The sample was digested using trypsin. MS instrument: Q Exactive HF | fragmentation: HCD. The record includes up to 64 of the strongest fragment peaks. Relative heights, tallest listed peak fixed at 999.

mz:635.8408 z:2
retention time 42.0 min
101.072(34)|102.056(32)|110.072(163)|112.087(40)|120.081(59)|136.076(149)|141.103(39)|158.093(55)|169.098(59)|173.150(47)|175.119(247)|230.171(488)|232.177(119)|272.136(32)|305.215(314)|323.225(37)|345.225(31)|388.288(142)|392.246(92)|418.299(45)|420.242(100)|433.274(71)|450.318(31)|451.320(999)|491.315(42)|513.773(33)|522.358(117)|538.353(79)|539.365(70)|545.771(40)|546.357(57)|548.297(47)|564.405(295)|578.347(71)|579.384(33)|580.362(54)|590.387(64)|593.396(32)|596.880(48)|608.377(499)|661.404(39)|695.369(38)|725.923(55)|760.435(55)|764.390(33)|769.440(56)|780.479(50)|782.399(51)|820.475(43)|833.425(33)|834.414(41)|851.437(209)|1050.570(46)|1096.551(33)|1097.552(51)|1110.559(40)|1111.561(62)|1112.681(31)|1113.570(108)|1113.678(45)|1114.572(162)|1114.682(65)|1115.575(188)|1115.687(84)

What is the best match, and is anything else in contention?
[+304.2071]-DQFSLSNR
Estimated confidence: 99%
Alternatives: none

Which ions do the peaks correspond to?
- y1, 175.119
- y7, 851.437
- b1, 420.242
- b2, 548.297
- b3, 695.369
- b4, 782.399
- b7, 1096.551
- y1-NH3, 158.093
- y2-NH3, 272.136
- y7-H2O, 833.425
- y7-NH3, 834.414
- b4-H2O, 764.390
- a1, 392.246
- imm(Q), 101.072
- imm(R-NH3), 112.087
- imm(F), 120.081
- intact tag, 305.215